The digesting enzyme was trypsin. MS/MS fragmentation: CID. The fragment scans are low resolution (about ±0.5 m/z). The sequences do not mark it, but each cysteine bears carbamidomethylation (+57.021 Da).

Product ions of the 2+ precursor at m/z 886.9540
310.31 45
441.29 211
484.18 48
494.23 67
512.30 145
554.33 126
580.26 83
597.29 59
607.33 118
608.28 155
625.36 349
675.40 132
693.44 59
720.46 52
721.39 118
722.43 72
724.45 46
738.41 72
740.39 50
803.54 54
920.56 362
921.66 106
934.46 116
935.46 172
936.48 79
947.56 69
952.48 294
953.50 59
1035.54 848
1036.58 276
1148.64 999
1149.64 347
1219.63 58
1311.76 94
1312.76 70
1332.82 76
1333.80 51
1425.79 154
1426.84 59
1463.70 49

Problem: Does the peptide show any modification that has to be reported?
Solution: Yes. Modification entry: oxidation on M3.

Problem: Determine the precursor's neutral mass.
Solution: Neutral mass = 2 × (m/z − 1.00728) = 1771.893 Da.

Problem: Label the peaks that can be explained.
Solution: 310.31 = y2 +YK, 441.29 = y3 +M, 554.33 = y4 +L, 625.36 = y5 +A, 724.45 = y6 +V, 920.56 = y8 +VP, 1035.54 = y9 +D, 1148.64 = y10 +L, 1311.76 = y11 +Y, 1425.79 = y12 +N, 738.41 = b6, 952.48 = b8 +DV, 1219.63 = b11 +PVA, 1332.82 = b12 +L, 1463.70 = b13 +M, 803.54 = y7-H2O, 608.28 = b5-NH3, 720.46 = b6-H2O, 721.39 = b6-NH3, 934.46 = b8-H2O, 935.46 = b8-NH3, 597.29 = a5, 607.33 = b5-H2O or y5-H2O, 722.43 = b6-NH3 isotope, 921.66 = y8 isotope, 936.48 = b8-NH3 isotope, 953.50 = b8 isotope, 1036.58 = y9 isotope, 1149.64 = y10 isotope, 1312.76 = y11 isotope, 1333.80 = b12 isotope, 1426.84 = y12 isotope

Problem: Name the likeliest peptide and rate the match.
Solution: ISM(ox)NYLDVPVALMYK (near certain)

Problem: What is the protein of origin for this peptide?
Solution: Outer membrane protein beta-barrel domain-containing protein (B9G79_16855, A0A1Z3NCF5, Bdellovibrio bacteriovorus), residues 99 to 113.

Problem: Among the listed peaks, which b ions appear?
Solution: b6, b8, b11, b12 and b13.